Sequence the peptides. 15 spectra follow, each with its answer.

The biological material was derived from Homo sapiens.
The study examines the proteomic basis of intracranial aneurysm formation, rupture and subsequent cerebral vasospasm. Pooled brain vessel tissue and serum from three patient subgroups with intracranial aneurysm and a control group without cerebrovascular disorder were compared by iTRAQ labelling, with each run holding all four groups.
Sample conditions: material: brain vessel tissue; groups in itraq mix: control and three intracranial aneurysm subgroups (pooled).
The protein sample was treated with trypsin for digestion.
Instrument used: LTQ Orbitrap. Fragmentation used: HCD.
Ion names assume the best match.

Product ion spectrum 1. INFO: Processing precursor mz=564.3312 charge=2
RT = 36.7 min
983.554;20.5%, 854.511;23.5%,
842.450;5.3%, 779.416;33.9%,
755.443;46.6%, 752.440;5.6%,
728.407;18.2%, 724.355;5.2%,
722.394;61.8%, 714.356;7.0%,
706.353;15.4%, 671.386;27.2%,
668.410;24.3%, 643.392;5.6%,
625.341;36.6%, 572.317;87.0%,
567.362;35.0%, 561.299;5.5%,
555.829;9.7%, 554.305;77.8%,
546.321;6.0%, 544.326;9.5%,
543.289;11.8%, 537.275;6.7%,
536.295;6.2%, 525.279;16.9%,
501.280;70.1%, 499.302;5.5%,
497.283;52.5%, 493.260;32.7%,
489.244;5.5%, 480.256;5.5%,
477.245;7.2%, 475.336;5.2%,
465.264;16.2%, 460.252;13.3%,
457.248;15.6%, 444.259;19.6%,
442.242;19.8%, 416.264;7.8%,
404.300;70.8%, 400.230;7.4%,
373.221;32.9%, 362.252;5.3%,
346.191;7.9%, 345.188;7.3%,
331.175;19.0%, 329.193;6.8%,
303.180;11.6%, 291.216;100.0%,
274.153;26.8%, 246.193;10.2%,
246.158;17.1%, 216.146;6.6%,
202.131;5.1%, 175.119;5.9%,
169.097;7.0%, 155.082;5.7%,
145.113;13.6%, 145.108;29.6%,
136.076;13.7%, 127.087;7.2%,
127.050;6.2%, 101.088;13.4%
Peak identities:
- 291.216: y1
- 404.300: y2
- 567.362: y3
- 668.410: y4
- 755.443: y5
- 854.511: y6
- 274.153: b1
- 373.221: b2
- 460.252: b3
- 561.299: b4
- 442.242: b3-H2O
- 543.289: b4-H2O
- 706.353: b5-H2O
- 246.158: a1
- 136.076: imm(Y)
- 145.108: whole tag
Shortlist:
* [+144.1021]-EVSTYIK[+144.1021]: 99%

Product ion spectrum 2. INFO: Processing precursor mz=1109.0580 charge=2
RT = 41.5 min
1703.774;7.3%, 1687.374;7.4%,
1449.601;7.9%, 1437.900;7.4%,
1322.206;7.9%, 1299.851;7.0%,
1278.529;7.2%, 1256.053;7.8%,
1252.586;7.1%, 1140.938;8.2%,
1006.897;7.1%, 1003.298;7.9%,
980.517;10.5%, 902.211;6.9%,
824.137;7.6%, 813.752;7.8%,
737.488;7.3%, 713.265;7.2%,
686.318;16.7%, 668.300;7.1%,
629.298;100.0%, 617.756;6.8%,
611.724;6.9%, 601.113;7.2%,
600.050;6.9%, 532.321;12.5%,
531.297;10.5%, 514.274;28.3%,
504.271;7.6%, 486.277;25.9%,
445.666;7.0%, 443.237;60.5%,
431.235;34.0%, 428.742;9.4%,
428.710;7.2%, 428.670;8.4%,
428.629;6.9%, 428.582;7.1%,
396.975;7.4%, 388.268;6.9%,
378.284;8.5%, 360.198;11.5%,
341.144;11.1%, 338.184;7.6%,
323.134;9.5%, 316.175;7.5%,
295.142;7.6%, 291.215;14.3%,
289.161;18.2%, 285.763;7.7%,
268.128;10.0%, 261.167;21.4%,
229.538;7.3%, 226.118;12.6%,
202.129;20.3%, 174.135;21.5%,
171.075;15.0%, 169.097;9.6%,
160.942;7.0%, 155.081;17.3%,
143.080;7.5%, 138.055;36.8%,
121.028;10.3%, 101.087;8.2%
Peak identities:
- 360.198: y3
- 431.235: y4
- 980.517: y10
- 202.129: b1
- 289.161: b2
- 443.237: b4
- 514.274: b5
- 629.298: b6
- 686.318: b7
- 668.300: b7-H2O
- 174.135: a1
- 261.167: a2
- 486.277: a5
- 155.081: int PG
- 169.097: int PA
- 226.118: int PQ
- 341.144: int PGAD
Shortlist:
* [+144.1021]-GSPGADGPAGAPGTPGPQGIAGQR: 90%

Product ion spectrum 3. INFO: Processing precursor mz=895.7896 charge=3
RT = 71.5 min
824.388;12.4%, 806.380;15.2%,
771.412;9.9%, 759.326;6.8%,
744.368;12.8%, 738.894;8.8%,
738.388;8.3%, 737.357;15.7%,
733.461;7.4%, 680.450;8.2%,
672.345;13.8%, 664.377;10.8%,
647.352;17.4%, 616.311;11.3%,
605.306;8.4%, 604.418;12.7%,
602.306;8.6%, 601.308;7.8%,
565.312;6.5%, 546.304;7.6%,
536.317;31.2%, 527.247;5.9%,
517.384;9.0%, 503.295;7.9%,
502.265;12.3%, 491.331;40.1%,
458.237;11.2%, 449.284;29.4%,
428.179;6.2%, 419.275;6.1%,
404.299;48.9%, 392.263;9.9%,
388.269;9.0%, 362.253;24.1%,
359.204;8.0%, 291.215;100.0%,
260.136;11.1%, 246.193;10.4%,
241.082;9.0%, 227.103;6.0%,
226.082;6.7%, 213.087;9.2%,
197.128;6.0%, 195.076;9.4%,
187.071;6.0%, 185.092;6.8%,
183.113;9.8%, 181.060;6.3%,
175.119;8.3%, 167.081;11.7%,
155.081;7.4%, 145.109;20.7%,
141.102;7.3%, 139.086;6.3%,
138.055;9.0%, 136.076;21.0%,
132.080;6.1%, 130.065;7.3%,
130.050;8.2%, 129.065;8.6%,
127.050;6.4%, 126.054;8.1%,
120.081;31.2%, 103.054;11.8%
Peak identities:
- 291.215: y1
- 404.299: y2
- 491.331: y3
- 604.418: y4
- 733.461: y5
- 738.388: y13++
- 737.357: b5
- 824.388: b6
- 458.237: b3-H2O
- 605.306: b4-H2O
- 806.380: b6-H2O
- 428.179: int PSGGE
- 527.247: int PSGGEV
- 120.081: imm(F)
- 145.109: whole tag
- 738.894: y13++ isotope
Shortlist:
* [+144.1021]-ETTFNSLLC[+57.0215]PSGGEVSEELSLK[+144.1021]: 90%

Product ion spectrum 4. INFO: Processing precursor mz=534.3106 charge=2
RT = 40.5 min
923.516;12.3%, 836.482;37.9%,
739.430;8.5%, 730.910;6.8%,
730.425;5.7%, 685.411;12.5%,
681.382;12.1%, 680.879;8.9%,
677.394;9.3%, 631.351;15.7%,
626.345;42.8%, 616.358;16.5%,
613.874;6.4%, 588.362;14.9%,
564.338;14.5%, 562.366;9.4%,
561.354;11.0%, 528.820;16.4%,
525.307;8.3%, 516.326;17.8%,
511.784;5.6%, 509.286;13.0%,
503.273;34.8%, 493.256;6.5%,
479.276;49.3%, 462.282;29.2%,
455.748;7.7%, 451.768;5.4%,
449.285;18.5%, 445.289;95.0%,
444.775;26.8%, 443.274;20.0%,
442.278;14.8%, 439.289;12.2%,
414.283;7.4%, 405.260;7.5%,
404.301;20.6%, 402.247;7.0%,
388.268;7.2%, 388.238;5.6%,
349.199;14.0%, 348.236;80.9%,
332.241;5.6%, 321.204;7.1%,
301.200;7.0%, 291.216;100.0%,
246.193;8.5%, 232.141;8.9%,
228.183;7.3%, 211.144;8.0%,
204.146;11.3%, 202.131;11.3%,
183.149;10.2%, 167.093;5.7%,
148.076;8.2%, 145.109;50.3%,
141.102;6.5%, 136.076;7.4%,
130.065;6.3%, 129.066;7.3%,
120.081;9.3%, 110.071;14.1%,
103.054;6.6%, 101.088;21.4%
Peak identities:
- 291.216: y1
- 348.236: y2
- 479.276: y3
- 626.345: y4
- 739.430: y5
- 836.482: y6
- 232.141: b1
- 442.278: b3
- 204.146: a1
- 301.200: a2
- 414.283: a3
- 525.307: parent-H2O++
- 120.081: imm(F)
- 145.109: whole tag
Shortlist:
* [+144.1021]-SPLFMGK[+144.1021]: 98%

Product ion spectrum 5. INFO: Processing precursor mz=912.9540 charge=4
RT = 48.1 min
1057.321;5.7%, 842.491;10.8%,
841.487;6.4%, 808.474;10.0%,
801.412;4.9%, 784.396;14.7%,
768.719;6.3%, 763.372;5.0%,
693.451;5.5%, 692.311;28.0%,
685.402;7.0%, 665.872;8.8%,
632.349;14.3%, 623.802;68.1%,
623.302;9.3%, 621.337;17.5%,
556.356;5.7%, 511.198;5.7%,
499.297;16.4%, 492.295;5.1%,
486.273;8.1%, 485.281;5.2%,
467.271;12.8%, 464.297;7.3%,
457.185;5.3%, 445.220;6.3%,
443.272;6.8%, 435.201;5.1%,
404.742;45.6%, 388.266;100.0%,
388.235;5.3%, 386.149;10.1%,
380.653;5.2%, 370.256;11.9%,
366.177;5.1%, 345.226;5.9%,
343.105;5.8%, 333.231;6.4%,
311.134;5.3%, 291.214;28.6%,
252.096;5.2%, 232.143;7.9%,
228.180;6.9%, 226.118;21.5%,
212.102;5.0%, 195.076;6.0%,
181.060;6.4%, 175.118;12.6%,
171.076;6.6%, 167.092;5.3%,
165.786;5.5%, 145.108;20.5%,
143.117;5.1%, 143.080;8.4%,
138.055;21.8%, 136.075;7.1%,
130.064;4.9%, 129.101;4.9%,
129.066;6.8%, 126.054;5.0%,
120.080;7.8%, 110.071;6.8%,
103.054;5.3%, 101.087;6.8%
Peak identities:
- 291.214: y1
- 388.266: y2
- 841.487: y6
- 665.872: y9++
- 768.719: y18+++
- 693.451: b3
- 808.474: b4
- 404.742: b4++
- 486.273: b5++
- 623.802: b7++
- 370.256: y2-H2O
- 499.297: y3-H2O
- 143.080: int AA
- 226.118: int PQ
- 386.149: int PQC[+57.0215]
- 457.185: int PQC[+57.0215]A
- 120.080: imm(F)
- 136.075: imm(Y)
- 145.108: whole tag
Shortlist:
* [+144.1021]-K[+144.1021]LYDYC[+57.0215]DVPQC[+57.0215]AAPSFDC[+57.0215]GK[+144.1021]PQVEPK[+144.1021]: 90%

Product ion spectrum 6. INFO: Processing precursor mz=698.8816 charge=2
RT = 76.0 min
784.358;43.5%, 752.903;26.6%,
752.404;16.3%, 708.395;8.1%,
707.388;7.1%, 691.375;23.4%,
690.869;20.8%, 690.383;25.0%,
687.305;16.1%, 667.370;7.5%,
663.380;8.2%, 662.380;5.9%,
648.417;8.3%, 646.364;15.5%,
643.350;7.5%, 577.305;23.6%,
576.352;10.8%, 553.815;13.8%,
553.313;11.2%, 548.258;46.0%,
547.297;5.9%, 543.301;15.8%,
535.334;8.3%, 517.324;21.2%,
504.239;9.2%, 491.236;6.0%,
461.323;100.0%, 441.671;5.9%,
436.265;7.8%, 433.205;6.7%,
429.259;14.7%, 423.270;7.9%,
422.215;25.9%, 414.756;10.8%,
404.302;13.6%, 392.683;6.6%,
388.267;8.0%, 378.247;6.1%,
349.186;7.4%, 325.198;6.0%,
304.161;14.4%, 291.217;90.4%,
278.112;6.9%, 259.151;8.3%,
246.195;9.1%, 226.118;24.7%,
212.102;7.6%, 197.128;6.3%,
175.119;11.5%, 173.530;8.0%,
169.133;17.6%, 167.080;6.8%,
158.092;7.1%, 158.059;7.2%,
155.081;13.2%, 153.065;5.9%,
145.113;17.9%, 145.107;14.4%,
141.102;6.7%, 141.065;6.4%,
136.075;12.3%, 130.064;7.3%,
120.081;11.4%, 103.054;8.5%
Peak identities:
- 291.217: y1
- 404.302: y2
- 461.323: y3
- 576.352: y4
- 707.388: y5
- 429.259: b3
- 543.301: b4
- 690.383: b5
- 662.380: a5
- 120.081: imm(F)
Shortlist:
* [+144.1021]-IGNNFMDGLK[+144.1021]: 99%

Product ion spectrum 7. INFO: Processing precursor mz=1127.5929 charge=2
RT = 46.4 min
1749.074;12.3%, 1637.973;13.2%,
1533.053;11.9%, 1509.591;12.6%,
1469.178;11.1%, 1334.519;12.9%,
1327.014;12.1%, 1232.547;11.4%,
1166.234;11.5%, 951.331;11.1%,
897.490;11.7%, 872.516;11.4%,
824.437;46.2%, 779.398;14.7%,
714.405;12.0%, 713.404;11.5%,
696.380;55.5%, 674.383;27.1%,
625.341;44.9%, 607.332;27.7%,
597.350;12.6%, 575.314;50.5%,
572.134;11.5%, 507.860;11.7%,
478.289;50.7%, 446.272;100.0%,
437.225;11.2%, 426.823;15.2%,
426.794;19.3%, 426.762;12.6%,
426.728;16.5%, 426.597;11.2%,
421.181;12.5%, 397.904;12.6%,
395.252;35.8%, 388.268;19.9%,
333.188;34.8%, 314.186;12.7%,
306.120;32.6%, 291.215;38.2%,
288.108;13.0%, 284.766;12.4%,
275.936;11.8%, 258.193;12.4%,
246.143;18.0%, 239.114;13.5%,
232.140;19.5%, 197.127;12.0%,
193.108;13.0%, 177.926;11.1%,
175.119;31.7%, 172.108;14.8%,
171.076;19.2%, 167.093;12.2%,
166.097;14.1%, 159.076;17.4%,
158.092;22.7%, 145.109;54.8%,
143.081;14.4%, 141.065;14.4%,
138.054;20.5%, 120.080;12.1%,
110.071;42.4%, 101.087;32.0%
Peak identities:
- 175.119: y1
- 232.140: y2
- 333.188: y3
- 446.272: y4
- 575.314: y5
- 674.383: y6
- 258.193: b1
- 395.252: b2
- 625.341: b4
- 696.380: b5
- 824.437: b6
- 158.092: y1-NH3
- 478.289: b3-H2O
- 607.332: b4-H2O
- 597.350: a4
- 141.065: int GT-H2O
- 159.076: int GT
- 239.114: int HT
- 110.071: imm(H)
- 145.109: whole tag
Shortlist:
* [+144.1021]-LHTEAQIQEEGTVVELTGR: 99%

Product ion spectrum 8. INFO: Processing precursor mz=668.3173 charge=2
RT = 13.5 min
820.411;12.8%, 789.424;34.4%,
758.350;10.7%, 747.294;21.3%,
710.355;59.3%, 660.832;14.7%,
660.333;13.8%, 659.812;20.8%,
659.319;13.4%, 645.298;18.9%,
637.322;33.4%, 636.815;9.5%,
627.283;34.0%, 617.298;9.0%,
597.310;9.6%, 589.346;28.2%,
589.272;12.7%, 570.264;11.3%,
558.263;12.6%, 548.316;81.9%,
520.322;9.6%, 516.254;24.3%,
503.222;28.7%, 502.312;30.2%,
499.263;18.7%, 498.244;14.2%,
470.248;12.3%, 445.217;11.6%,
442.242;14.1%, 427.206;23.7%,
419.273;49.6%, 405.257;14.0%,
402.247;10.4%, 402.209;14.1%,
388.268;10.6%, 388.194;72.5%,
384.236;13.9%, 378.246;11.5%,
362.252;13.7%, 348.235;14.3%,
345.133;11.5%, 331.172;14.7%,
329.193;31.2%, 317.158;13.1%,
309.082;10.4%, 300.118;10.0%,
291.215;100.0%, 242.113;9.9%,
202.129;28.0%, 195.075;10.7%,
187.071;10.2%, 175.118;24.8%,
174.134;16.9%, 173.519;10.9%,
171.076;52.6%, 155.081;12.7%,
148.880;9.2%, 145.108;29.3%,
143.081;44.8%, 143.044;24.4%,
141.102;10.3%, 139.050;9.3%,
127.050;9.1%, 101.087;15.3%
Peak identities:
- 291.215: y1
- 405.257: y2
- 502.312: y3
- 589.346: y4
- 388.194: b2
- 503.222: b3
- 747.294: b5
- 300.118: int DSP
- 145.108: whole tag
Shortlist:
* [+144.1021]-NEDEDSPNK[+144.1021]: 99%

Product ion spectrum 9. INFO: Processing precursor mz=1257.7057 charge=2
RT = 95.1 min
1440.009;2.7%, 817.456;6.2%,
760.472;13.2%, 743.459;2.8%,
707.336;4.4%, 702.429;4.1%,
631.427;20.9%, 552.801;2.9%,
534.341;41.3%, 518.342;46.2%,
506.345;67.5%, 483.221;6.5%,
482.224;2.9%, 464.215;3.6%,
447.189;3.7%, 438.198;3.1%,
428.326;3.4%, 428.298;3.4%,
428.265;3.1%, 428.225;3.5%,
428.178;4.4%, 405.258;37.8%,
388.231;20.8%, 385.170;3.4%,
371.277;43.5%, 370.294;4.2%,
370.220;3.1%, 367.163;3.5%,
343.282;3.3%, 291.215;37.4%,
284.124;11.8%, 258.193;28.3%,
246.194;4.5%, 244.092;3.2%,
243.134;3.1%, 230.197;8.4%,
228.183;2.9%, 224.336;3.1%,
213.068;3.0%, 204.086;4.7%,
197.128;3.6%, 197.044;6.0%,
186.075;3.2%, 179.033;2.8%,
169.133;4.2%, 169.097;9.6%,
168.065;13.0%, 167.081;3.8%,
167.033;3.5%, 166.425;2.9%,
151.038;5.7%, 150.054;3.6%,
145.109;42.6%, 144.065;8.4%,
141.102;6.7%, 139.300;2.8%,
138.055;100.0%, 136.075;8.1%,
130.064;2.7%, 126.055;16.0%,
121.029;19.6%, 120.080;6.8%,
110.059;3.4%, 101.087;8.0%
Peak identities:
- 291.215: y1
- 405.258: y2
- 518.342: y3
- 631.427: y4
- 760.472: y5
- 258.193: b1
- 371.277: b2
- 534.341: b3
- 702.429: b5
- 817.456: b6
- 388.231: y2-NH3
- 230.197: a1
- 343.282: a2
- 506.345: a3
- 141.102: int PA-CO
- 169.097: int PA
- 169.133: int PV-CO
- 197.128: int PV
- 243.134: int LE
- 244.092: int DQ
- 284.124: int PAD
- 385.170: int PADT
- 447.189: int YPAD
- 482.224: int PADTP
- 483.221: int PVGND
- 136.075: imm(Y)
- 145.109: whole tag
Shortlist:
* [+144.1021]-LLYPADTPVGNDQLLEILNK[+144.1021]: 99%

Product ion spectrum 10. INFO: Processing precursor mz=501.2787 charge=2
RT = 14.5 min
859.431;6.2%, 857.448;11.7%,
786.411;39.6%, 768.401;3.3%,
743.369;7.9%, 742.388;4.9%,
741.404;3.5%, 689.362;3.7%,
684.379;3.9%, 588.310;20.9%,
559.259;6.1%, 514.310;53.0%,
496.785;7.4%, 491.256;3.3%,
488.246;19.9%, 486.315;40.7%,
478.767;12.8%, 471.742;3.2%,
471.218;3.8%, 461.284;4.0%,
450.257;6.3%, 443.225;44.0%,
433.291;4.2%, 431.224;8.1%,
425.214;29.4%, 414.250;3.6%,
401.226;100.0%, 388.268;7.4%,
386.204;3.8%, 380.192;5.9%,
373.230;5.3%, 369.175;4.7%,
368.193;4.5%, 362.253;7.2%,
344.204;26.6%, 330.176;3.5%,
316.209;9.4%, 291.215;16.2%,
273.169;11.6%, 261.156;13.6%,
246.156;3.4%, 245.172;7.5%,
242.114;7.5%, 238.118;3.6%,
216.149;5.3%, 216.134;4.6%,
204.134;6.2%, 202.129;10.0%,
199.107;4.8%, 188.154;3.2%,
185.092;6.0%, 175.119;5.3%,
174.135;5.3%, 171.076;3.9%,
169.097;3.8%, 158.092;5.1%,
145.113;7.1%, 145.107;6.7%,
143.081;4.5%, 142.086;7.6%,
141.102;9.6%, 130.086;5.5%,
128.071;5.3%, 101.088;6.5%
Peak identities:
- 175.119: y1
- 491.256: y5
- 588.310: y6
- 689.362: y7
- 786.411: y8
- 216.149: b1
- 414.250: b3
- 158.092: y1-NH3
- 768.401: y8-H2O
- 188.154: a1
Shortlist:
* [+144.1021]-APTPGTASR: 90%

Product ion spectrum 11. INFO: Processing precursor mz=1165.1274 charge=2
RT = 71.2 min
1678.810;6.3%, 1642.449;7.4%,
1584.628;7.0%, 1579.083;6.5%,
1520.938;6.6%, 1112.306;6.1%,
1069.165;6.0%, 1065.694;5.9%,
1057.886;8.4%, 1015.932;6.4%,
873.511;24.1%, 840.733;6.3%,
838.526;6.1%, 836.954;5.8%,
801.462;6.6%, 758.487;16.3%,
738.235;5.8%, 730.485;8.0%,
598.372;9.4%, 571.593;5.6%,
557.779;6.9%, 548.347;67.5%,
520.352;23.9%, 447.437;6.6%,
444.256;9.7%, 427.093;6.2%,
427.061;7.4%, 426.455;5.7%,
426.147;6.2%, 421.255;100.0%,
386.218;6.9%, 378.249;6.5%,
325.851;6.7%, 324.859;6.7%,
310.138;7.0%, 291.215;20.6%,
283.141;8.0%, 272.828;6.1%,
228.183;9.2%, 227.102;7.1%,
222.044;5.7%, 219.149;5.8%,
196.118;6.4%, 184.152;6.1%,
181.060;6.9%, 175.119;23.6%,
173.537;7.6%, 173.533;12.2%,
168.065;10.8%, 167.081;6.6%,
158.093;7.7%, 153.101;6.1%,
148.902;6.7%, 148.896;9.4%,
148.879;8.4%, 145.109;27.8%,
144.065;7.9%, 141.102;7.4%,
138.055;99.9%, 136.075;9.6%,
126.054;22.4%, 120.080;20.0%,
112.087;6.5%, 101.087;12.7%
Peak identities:
- 175.119: y1
- 421.255: y3
- 548.347: b2
- 758.487: b4
- 873.511: b5
- 158.093: y1-NH3
- 520.352: a2
- 730.485: a4
- 598.372: int K[+144.1021]PLD
- 112.087: imm(R-NH3)
- 120.080: imm(F)
- 136.075: imm(Y)
- 145.109: whole tag
Shortlist:
* [+144.1021]-MK[+144.1021]PLDGSALYTGSALDFVR: 90%

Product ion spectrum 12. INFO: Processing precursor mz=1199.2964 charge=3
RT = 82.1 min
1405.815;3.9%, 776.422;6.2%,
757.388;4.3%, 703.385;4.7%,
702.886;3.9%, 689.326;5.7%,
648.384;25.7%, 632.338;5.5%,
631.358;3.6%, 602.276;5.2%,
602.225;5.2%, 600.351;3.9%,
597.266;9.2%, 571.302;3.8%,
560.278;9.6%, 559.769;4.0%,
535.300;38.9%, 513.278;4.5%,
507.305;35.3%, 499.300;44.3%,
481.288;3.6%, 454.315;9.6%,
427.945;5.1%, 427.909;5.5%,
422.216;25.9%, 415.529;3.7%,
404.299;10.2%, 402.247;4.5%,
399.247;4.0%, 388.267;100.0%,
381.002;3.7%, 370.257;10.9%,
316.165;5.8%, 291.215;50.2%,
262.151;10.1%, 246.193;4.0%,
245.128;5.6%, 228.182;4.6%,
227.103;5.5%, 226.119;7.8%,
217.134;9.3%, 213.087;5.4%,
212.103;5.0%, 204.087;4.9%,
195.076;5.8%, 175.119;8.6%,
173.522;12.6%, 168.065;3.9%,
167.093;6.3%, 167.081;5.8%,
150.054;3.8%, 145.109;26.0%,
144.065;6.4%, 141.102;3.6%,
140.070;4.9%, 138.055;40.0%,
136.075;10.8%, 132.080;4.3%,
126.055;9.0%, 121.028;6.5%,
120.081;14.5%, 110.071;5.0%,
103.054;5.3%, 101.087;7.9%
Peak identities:
- 291.215: y1
- 388.267: y2
- 632.338: y4
- 559.769: y8++
- 422.216: b2
- 535.300: b3
- 648.384: b4
- 702.886: b9++
- 776.422: b10++
- 370.257: y2-H2O
- 499.300: y3-H2O
- 631.358: b4-NH3
- 507.305: a3
- 217.134: int FP-CO
- 226.119: int PQ
- 227.103: int PE
- 245.128: int FP
- 316.165: int PFA
- 402.247: int EK[+144.1021]
- 602.225: int PQTC[+57.0215]D
- 757.388: int PEK[+144.1021]EE
- 120.081: imm(F)
- 136.075: imm(Y)
- 145.109: whole tag
- 703.385: b9++ isotope
Shortlist:
* [+144.1021]-YNILPEK[+144.1021]EEFPFALGVQTLPQTC[+57.0215]DEPK[+144.1021]: 90%

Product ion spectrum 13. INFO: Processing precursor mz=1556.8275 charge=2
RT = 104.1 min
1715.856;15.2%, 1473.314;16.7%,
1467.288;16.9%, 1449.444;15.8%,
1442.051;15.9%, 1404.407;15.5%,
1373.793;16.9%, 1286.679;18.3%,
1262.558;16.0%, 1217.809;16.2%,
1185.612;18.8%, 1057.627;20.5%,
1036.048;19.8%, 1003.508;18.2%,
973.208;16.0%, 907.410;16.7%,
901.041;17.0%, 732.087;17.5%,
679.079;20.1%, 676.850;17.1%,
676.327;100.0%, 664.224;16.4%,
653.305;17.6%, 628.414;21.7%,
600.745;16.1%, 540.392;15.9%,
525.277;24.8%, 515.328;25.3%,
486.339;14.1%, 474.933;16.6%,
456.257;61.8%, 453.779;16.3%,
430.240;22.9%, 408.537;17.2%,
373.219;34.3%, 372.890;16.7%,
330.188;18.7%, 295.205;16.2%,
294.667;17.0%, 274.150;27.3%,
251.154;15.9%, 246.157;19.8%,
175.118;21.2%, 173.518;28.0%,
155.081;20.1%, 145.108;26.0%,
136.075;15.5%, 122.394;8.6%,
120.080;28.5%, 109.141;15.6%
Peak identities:
- 175.118: y1
- 515.328: y4
- 628.414: y5
- 274.150: b1
- 373.219: b2
- 676.327: b5
- 907.410: b8
- 456.257: b3-H2O
- 246.157: a1
- 136.075: imm(Y)
- 145.108: whole tag
Shortlist:
* [+144.1021]-EVTSDSGSIVVSGLTPGVEYVYTIQVLR: 90%

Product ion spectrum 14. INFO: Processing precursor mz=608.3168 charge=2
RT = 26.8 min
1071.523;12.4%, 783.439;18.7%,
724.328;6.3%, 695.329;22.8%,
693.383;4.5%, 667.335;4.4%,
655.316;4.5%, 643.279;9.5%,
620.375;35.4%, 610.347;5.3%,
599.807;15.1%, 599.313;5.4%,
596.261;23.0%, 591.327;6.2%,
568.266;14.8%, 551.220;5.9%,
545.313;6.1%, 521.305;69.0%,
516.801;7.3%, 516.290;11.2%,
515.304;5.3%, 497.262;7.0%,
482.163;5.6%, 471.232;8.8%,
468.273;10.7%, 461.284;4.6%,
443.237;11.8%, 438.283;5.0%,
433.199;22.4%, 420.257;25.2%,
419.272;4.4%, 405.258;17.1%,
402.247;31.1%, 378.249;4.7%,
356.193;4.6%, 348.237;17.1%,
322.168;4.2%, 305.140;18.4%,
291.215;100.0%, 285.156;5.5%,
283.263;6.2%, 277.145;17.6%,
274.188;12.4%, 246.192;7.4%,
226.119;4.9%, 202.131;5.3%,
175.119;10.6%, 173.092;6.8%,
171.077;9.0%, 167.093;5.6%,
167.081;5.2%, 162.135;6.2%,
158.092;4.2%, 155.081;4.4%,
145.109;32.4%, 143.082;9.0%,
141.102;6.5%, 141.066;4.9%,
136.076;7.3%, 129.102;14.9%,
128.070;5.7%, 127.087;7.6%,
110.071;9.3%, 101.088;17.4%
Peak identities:
- 291.215: y1
- 420.257: y2
- 521.305: y3
- 620.375: y4
- 783.439: y5
- 305.140: b1
- 433.199: b2
- 596.261: b3
- 695.329: b4
- 274.188: y1-NH3
- 402.247: y2-H2O
- 277.145: a1
- 568.266: a3
- 667.335: a4
- 599.313: parent-H2O++
- 599.807: parent-NH3++
- 136.076: imm(Y)
- 145.109: whole tag
Shortlist:
* [+144.1021]-C[+57.0215]QYVTEK[+144.1021]: 99%

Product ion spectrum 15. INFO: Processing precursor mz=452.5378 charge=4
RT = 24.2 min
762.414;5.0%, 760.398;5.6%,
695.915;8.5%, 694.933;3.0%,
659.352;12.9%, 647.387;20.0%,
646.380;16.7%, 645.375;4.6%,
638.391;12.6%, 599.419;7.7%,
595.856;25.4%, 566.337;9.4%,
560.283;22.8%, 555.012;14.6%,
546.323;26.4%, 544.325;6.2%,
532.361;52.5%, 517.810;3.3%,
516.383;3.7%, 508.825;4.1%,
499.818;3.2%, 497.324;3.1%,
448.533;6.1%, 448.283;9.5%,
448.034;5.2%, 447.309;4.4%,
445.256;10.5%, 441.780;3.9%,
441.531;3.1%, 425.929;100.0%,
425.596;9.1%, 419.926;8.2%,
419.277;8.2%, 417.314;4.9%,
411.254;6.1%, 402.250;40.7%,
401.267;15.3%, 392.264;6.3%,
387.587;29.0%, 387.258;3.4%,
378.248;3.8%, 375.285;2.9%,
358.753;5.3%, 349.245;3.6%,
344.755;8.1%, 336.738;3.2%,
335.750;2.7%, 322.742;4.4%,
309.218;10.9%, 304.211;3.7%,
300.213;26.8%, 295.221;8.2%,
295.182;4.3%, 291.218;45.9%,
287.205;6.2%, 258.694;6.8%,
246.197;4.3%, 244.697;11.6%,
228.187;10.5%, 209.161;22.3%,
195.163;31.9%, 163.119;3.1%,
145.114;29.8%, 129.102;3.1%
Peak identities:
- 291.218: y1
- 419.277: y2
- 532.361: y3
- 647.387: y4
- 762.414: y5
- 517.810: y6++
- 546.323: y7++
- 595.856: y8++
- 646.380: y9++
- 695.915: y10++
- 417.314: b1
- 209.161: b1++
- 516.383: b2
- 258.694: b2++
- 309.218: b3++
- 358.753: b4++
- 387.258: b5++
- 349.245: b6+++
- 387.587: b7+++
- 638.391: b8++
- 425.929: b8+++
- 694.933: b9++
- 401.267: y2-H2O
- 402.250: y2-NH3
- 599.419: b3-H2O
- 300.213: b3-H2O++
- 448.034: parent-H2O++++
- 448.283: parent-NH3++++
- 445.256: int GK[+144.1021]D
- 544.325: int VGK[+144.1021]D
- 560.283: int GK[+144.1021]DD
- 448.533: parent-NH3++++ isotope
Shortlist:
* [+144.1021]-K[+144.1021]VTVGK[+144.1021]DDIQK[+144.1021]: 90%